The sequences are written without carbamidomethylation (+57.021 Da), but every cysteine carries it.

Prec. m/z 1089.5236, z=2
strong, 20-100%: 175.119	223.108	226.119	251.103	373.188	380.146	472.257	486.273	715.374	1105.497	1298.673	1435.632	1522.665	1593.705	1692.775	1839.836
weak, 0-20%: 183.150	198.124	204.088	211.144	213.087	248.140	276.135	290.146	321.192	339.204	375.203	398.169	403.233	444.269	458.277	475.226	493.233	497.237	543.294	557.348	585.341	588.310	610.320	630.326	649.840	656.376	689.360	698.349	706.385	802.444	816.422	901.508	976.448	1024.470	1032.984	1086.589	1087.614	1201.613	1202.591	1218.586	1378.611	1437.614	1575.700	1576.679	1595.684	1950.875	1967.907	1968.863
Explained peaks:
ion	m/z
y1 +R	175.12
y2 +D	290.15
y3 +L	403.23
y6 +PSQ	715.37
y7 +T	816.42
y8 +C	976.45
y9 +E	1105.50
y10 +L	1218.59
y11 +C	1378.61
y12 +G	1435.63
y13 +S	1522.67
y14 +A	1593.71
y15 +V	1692.78
y16 +F	1839.84
y17 +Q	1967.91
y18++ +P	1032.98
b2 +LP	211.14
b3 +Q	339.20
b4 +F	486.27
b5 +V	585.34
b6 +A	656.38
b11	1202.59
y6-NH3	698.35
y14-H2O	1575.70
y14-NH3	1576.68
y17-NH3	1950.88
y18-NH3++	1024.47
b3-H2O	321.19
a2	183.15
a4	458.28
a5	557.35
internal PQ-CO	198.12
internal PQ	226.12
internal QF-CO	248.14
internal QF	276.14
internal PQF	373.19
internal QFV	375.20
internal PQFV	472.26
internal PQFVA	543.29
internal PQFVAS	630.33
Call: LPQFVASGCLECTPSQLDR
Match confidence: 99%
Mods: only the fixed ones | Formula: C92H148N26O31S2 | Theoretical neutral mass: 2177.0245 Da | Intensity explained: 69% | Stretches of unproven order: P14-Q16

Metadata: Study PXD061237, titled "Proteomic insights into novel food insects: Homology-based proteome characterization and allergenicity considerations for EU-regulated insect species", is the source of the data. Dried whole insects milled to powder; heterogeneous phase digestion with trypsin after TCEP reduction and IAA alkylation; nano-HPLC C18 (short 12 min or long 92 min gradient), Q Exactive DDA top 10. Conditions of this sample: material: dried whole insect powder. The peptides result from digestion with trypsin. Acquired on Q Exactive HF.